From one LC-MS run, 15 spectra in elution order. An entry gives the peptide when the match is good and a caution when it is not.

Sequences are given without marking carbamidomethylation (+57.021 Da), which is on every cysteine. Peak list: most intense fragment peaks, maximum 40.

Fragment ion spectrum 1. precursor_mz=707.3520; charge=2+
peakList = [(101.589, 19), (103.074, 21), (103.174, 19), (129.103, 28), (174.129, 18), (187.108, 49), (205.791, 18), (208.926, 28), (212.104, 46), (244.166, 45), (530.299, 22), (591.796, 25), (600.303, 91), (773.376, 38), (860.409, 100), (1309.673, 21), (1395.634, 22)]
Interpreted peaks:
129.103 y1-H2O
187.108 a2
212.104 PN internal
244.166 y2
530.299 y5
591.796 y12-NH3^2+
600.303 y12^2+
773.376 y8
860.409 y9
First choice: DVPNKSGADGQTPK
Match probability: 90%
Chemical formula: C58H96N18O23
Mass error: -0.1 ppm
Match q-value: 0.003

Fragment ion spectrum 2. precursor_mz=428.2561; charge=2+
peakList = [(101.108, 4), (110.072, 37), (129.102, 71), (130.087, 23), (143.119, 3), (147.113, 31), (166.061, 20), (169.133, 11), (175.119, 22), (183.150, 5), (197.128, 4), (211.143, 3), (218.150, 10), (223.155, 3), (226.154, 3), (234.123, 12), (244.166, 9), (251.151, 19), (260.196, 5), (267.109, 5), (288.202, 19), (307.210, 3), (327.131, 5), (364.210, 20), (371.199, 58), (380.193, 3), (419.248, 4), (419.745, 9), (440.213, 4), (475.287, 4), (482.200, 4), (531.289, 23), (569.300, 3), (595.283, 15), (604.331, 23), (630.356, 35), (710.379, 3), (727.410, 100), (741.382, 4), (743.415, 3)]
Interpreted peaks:
101.108 a1
175.119 y1
226.154 b2
288.202 y2
307.210 b3-H2O
364.210 y6^2+
419.248 parent-H2O^2+
419.745 parent-NH3^2+
440.213 PVNE internal
531.289 y4
630.356 y5
710.379 y6-NH3
727.410 y6
First choice: KPVNELR
Match probability: 99%
Chemical formula: C37H66N12O11
Mass error: +0.3 ppm
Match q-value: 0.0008

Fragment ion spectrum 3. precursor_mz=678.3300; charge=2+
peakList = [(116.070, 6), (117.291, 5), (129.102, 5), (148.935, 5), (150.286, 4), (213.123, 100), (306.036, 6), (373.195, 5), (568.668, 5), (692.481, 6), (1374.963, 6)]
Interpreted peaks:
116.070 y1
213.123 y2
First choice: GTPM(+15.99)KPNTQATPP
Match probability: 60%
Other possibilities: other (prob. 40%)

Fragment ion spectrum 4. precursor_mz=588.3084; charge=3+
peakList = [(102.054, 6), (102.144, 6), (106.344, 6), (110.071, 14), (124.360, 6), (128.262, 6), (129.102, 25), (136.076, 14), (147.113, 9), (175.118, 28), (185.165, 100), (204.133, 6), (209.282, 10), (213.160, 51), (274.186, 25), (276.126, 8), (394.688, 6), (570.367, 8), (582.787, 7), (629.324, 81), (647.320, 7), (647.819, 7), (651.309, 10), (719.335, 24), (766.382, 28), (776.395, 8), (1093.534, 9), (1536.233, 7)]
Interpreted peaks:
102.054 immonium E
110.071 immonium H
175.118 y1
185.165 a2
213.160 b2
274.186 y2
582.787 y10^2+
629.324 y5
647.320 y11^2+
647.819 y11^2+ isotope
719.335 y13^2+
766.382 y6
1093.534 y9
First choice: VILGSEAAQQHPEEVR
Match probability: 99%
Chemical formula: C75H123N23O26
Mass error: +1.4 ppm
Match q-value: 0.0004

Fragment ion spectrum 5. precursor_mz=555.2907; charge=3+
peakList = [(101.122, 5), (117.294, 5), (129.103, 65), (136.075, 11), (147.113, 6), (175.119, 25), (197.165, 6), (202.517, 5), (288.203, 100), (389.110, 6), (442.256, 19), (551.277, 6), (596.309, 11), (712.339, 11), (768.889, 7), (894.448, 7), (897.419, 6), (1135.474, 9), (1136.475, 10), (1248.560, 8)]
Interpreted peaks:
136.075 immonium Y
175.119 y1
288.203 y2
442.256 y7^2+
596.309 y5-H2O
894.448 b7
First choice: KIYCTDLRNPDIR
Match probability: 90%
Chemical formula: C71H118N22O22S
Mass error: -0.5 ppm
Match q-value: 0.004

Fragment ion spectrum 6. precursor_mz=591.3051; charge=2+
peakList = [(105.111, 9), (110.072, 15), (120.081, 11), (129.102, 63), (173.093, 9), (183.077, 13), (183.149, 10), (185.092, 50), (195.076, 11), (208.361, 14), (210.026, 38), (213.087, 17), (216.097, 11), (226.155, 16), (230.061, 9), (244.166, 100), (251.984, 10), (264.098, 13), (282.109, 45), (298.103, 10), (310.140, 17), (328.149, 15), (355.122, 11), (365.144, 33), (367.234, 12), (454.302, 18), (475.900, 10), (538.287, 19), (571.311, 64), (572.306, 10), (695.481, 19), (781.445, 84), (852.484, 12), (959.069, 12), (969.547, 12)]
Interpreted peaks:
129.102 y1-H2O
185.092 a2
195.076 b2-H2O
213.087 b2
226.155 y2-H2O
244.166 y2
282.109 b3-H2O
310.140 PTE-H2O internal
328.149 PTE internal
538.287 PLPTE internal
571.311 y5
781.445 y7
First choice: DPSTPLPTEPK
Match probability: 90%
Chemical formula: C52H84N12O19
Mass error: -1.6 ppm
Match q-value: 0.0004

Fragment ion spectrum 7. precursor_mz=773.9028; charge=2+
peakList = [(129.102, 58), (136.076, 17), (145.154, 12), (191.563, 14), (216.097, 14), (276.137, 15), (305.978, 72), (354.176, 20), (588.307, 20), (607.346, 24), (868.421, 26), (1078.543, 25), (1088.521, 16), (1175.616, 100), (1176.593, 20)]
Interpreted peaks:
129.102 y1-H2O
136.076 immonium Y
354.176 b3-H2O
588.307 y10^2+
607.346 y5
868.421 y7
1078.543 y9
1175.616 y10
First choice: KNEPPLTCPYSLK
Match probability: 90%
Chemical formula: C69H111N17O21S
Mass error: +3.2 ppm
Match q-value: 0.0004

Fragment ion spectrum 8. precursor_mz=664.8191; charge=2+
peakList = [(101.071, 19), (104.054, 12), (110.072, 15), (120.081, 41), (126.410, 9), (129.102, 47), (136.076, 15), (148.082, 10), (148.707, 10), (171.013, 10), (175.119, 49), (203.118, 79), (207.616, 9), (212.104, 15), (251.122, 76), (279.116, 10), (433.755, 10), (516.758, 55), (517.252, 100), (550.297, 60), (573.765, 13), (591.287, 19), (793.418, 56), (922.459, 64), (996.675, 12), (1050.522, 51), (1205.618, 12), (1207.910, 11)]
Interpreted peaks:
101.071 immonium Q
104.054 immonium M
120.081 immonium F
175.119 y1
251.122 a2
279.116 b2
516.758 y8-H2O^2+
517.252 y8-NH3^2+
550.297 y4
591.287 y9^2+
793.418 y6
922.459 y7
1050.522 y8
First choice: FMQEKDVFER
Match probability: 99%
Chemical formula: C59H89N15O18S
Mass error: +0.4 ppm
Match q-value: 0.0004

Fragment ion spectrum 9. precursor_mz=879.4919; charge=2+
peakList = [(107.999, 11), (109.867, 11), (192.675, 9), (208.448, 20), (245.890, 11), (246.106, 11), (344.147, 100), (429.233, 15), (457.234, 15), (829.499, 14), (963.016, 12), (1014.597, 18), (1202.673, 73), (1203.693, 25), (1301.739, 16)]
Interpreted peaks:
246.106 STG internal
344.147 b3
429.233 a4
457.234 b4
829.499 y7
1014.597 y9
1202.673 y11
1301.739 y12
First choice: LDDLVSTGKLNLSQVR
Match probability: 90%
Chemical formula: C75H132N22O26
Mass error: +0.5 ppm
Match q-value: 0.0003

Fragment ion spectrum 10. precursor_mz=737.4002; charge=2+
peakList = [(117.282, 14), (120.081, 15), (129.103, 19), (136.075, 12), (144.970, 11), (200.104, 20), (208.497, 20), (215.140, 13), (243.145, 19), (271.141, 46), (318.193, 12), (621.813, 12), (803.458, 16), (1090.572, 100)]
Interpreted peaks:
200.104 b3
215.140 TL internal
243.145 a4
271.141 b4
803.458 y7
1090.572 y10
First choice: AAGAISAELEATTLR
Match probability: 90%
Chemical formula: C62H108N18O23
Mass error: +1.6 ppm
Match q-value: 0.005

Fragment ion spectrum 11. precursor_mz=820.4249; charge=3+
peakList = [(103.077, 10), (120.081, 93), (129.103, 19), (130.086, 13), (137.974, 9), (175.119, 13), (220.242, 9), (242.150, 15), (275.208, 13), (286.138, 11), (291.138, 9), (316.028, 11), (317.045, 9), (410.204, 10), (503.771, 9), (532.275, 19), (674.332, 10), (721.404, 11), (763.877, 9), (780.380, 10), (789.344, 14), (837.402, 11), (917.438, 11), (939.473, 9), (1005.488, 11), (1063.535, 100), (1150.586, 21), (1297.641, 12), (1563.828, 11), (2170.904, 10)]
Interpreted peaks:
120.081 immonium F
129.103 y1-H2O
130.086 y1-NH3
242.150 LQ internal
275.208 y2
286.138 GLD internal
503.771 b9^2+
532.275 y9^2+
721.404 b6
780.380 y6
1063.535 y9
1150.586 b11
1297.641 b12
First choice: HTLQLQGLDSGFVPSVQDFDKK
Match probability: 90%
Chemical formula: C110H171N29O35
Mass error: +1.5 ppm
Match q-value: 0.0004

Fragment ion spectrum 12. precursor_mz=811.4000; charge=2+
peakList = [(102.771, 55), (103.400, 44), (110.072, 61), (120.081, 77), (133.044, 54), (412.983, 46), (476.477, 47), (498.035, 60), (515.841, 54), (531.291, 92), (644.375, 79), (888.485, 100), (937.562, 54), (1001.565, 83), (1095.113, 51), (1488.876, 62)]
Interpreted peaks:
133.044 immonium C(cam)
531.291 y5
644.375 y6
888.485 y8
1001.565 y9
First choice: NACQM(+15.99)LMILGLEGR
Match probability: 90%
Chemical formula: C66H116N20O21S3
Mass error: +4.2 ppm
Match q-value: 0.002

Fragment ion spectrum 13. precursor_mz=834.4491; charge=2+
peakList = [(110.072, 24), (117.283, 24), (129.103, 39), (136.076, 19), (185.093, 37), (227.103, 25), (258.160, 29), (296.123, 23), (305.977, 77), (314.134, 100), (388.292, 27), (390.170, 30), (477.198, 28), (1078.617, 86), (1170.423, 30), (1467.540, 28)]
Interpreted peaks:
129.103 y1-H2O
136.076 immonium Y
185.093 b2
227.103 PE internal
296.123 b3-H2O
314.134 b3
388.292 y3
477.198 b4
1078.617 y9
First choice: SPEYLSLFIDDKLK
Match probability: 90%
Chemical formula: C78H122N16O24
Mass error: +1.1 ppm
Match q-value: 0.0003

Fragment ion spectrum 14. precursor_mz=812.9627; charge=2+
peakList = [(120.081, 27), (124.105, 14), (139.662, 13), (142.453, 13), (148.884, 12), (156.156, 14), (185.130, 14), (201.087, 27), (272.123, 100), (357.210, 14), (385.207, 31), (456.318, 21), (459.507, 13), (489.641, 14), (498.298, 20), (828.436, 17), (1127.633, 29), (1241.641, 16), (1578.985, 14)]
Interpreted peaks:
185.130 AI internal
201.087 b2
272.123 b3
357.210 a4
385.207 b4
456.318 y4
498.298 b5
828.436 y7
1127.633 y10
First choice: AEAIIVSLEENPLVK
Match probability: 90%
Chemical formula: C73H125N17O24
Mass error: +1.5 ppm
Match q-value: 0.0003

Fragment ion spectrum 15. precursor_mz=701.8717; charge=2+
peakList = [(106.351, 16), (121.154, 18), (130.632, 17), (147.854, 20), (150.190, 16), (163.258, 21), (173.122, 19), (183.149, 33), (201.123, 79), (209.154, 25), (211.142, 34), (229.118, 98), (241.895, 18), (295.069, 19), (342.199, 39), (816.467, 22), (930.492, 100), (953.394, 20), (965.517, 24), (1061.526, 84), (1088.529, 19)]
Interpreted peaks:
201.123 a2
229.118 b2
342.199 b3
816.467 y7
930.492 y8
1061.526 y9
First choice: DLLMNLGQEITR
Match probability: 90%
Chemical formula: C59H103N17O20S
Mass error: +0.2 ppm
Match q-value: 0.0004

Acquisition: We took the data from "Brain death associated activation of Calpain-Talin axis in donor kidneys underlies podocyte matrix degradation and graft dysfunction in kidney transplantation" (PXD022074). The sample originates from Homo sapiens. The sample: run type: fraction series; material: kidney cortex biopsy, pooled; fraction: gel slice 09. The proteins underwent trypsin digestion. Mass spectrometer: Q Exactive HF.